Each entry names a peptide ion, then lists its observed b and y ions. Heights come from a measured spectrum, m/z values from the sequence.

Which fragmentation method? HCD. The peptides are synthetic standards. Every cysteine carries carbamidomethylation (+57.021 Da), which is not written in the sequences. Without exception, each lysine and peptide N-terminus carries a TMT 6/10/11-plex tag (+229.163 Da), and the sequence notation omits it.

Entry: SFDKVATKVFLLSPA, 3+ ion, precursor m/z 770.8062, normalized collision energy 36
187.108; 10000 = y2
274.140; 2300 = y3
317.202; 400 = b1
464.271; 200 = b2
468.781; 400 = b4²⁺
518.316; 600 = b5²⁺
553.834; 600 = b6²⁺
579.298; 2000 = b3
782.987; 900 = b8²⁺
832.521; 1300 = b9²⁺
866.560; 200 = y12²⁺
906.055; 2100 = b10²⁺
936.555; 100 = b4
962.597; 2000 = b11²⁺
1019.139; 1200 = b12²⁺
1035.624; 100 = b5
1062.655; 900 = b13²⁺
1106.661; 100 = b6

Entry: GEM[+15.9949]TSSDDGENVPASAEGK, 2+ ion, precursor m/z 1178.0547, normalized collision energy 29
287.192; 200 = b1
376.276; 700 = y1
416.234; 900 = b2
433.297; 2800 = y2
562.340; 1100 = y3
563.270; 300 = b3
633.377; 1000 = y4
664.317; 300 = b4
720.409; 1300 = y5
751.349; 400 = b5
791.446; 400 = y6
838.381; 300 = b6
888.499; 10000 = y7
953.408; 1600 = b7
987.567; 1000 = y8
1068.435; 3501 = b8
1101.610; 1100 = y9
1125.457; 200 = b9
1230.653; 200 = y10
1254.499; 600 = b10
1287.674; 4500 = y11
1368.542; 1200 = b11
1402.701; 2100 = y12
1467.611; 3101 = b12
1517.728; 300 = y13
1604.760; 400 = y14
1635.701; 300 = b14
1691.792; 500 = y15
1722.733; 100 = b15
1792.840; 300 = y16
1922.812; 400 = b17
1979.834; 100 = b18

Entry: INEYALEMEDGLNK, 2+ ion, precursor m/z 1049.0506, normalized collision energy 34
343.254; 5000 = b1
376.276; 4644 = y1
457.297; 2500 = b2
490.319; 3572 = y2
586.340; 5000 = b3
603.403; 714 = y3
660.424; 10000 = y4
749.403; 3572 = b4
775.451; 1786 = y5
820.440; 3928 = b5
904.494; 1071 = y6
933.524; 2142 = b6
1035.534; 1786 = y7
1062.567; 2500 = b7
1164.577; 1071 = y8
1193.607; 714 = b8
1277.661; 714 = y9
1322.650; 357 = b9
1348.698; 1071 = y10
1437.677; 1071 = b10

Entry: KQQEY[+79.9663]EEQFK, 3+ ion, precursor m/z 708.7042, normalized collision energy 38
262.176; 200 = y2²⁺
294.218; 2800 = b1²⁺
358.247; 4199 = b2²⁺
376.276; 9302 = y1
422.276; 5098 = b3²⁺
486.798; 10000 = b4²⁺
523.344; 7900 = y2
587.428; 2200 = b1
608.312; 3799 = b5²⁺
651.403; 4800 = y3
672.834; 4299 = b6²⁺
715.487; 1000 = b2
737.355; 5000 = b7²⁺
780.445; 3501 = y4
801.384; 3301 = b8²⁺
843.545; 300 = b3
874.918; 800 = b9²⁺
909.488; 2000 = y5
972.588; 600 = b4
1152.518; 1100 = y6
1281.560; 600 = y7
1344.660; 200 = b6
1473.703; 200 = b7

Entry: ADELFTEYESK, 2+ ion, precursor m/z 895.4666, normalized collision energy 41
301.207; 2400 = b1
376.276; 2300 = y1
416.234; 10000 = b2
463.308; 3701 = y2
545.277; 9600 = b3
592.350; 1300 = y3
658.361; 4500 = b4
755.414; 1500 = y4
805.429; 2200 = b5
884.456; 500 = y5
906.477; 900 = b6
985.504; 600 = y6
1035.520; 1000 = b7
1132.572; 400 = y7
1198.583; 300 = b8
1327.625; 100 = b9

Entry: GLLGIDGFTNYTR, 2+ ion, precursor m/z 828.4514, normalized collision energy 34
175.119; 2400 = y1
276.167; 400 = y2
287.192; 2500 = b1
400.276; 4600 = b2
439.230; 400 = y3
513.360; 3401 = b3
553.273; 200 = y4
570.381; 2600 = b4
654.321; 400 = y5
683.465; 1801 = b5
798.492; 7500 = b6
801.389; 300 = y6
855.514; 1700 = b7
858.410; 10000 = y7
973.437; 1400 = y8
1002.582; 1200 = b8
1086.521; 500 = y9
1103.630; 300 = b9
1143.543; 3301 = y10
1217.673; 1200 = b10
1256.627; 2100 = y11
1369.711; 500 = y12
1380.736; 400 = b11
1481.784; 700 = b12

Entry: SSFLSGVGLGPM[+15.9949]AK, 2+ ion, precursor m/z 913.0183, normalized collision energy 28
317.202; 5098 = b1
376.276; 8701 = y1
404.234; 4399 = b2
447.313; 4700 = y2
551.303; 6499 = b3
664.387; 8599 = b4
691.401; 3501 = y4
748.422; 7402 = y5
751.419; 5698 = b5
808.440; 3999 = b6
861.507; 2100 = y6
907.509; 10000 = b7
918.528; 7002 = y7
964.530; 3501 = b8
1017.596; 900 = y8
1074.618; 1600 = y9
1077.614; 4399 = b9
1134.636; 2300 = b10
1161.650; 1500 = y10
1274.734; 600 = y11

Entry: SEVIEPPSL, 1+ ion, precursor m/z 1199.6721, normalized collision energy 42
219.134; 400 = y2
316.187; 1400 = y3
317.202; 1700 = b1
413.239; 1000 = y4
446.245; 10000 = b2
545.313; 5000 = b3
658.397; 1100 = b4
787.440; 300 = b5

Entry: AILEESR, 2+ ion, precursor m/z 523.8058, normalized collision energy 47
175.119; 10000 = y1
262.151; 4299 = y2
301.207; 3899 = b1
391.194; 1200 = y3
414.291; 4199 = b2
520.236; 400 = y4
527.375; 2200 = b3
633.320; 400 = y5
656.418; 2000 = b4
746.404; 500 = y6
785.461; 500 = b5

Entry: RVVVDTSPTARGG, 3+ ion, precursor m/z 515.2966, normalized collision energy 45
133.061; 800 = y2
193.639; 4099 = b1²⁺
243.174; 900 = b2²⁺
279.653; 1000 = y6²⁺
289.162; 700 = y3
292.708; 1801 = b3²⁺
342.242; 900 = b4²⁺
360.199; 2400 = y4
386.271; 1700 = b1
399.755; 10000 = b5²⁺
450.279; 900 = b6²⁺
461.247; 3799 = y5
493.795; 2600 = b7²⁺
558.299; 6699 = y6
584.408; 600 = b3
592.845; 500 = b9²⁺
645.331; 2200 = y7
683.477; 600 = b4
746.379; 2900 = y8
798.503; 2100 = b5
861.406; 1000 = y9
986.583; 400 = b7

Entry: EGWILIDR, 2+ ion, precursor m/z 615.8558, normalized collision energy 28
175.119; 10000 = y1
290.146; 400 = y2
359.213; 1700 = b1
403.230; 300 = y3
416.234; 500 = b2
516.314; 300 = y4
602.314; 1300 = b3
629.398; 300 = y5
715.398; 1801 = b4
815.477; 100 = y6
828.482; 1500 = b5
872.499; 800 = y7
941.566; 500 = b6
1056.593; 2300 = b7

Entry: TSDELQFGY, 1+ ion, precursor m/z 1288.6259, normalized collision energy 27
331.218; 500 = b1
418.250; 400 = b2
514.230; 100 = y4
533.277; 3401 = b3
662.319; 3401 = b4
775.404; 5000 = b5
903.462; 10000 = b6
958.415; 100 = y8
1050.531; 7100 = b7
1107.552; 3201 = b8

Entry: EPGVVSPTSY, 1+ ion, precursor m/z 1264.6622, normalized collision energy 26
359.213; 3899 = b1
456.266; 300 = b2
467.214; 1300 = y4
513.287; 600 = b3
554.246; 1000 = y5
612.355; 4399 = b4
653.314; 200 = y6
711.424; 7402 = b5
798.456; 7798 = b6
895.509; 100 = b7
906.457; 10000 = y9
996.556; 1100 = b8
1083.588; 1600 = b9

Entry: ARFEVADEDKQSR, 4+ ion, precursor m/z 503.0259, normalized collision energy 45
175.119; 5200 = y1
229.158; 3401 = b2²⁺
262.151; 1801 = y2
301.207; 1801 = b1
302.692; 400 = b3²⁺
367.213; 5200 = b4²⁺
374.237; 4199 = y4²⁺
390.210; 1400 = y3
416.748; 1500 = b5²⁺
431.751; 1000 = y5²⁺
452.266; 1700 = b6²⁺
457.308; 400 = b2
496.272; 3000 = y6²⁺
509.780; 10000 = b7²⁺
540.631; 600 = b10³⁺
553.786; 1200 = y7²⁺
574.301; 1700 = b8²⁺
583.318; 300 = b11³⁺
589.304; 2200 = y8²⁺
604.377; 200 = b3
612.328; 400 = b12³⁺
631.814; 4099 = b9²⁺
638.838; 600 = y9²⁺
703.360; 400 = y10²⁺
733.419; 1100 = b4
776.894; 200 = y11²⁺
903.525; 200 = b6
1018.552; 1100 = b7
1147.594; 100 = b8
1177.601; 300 = y8
1262.621; 800 = b9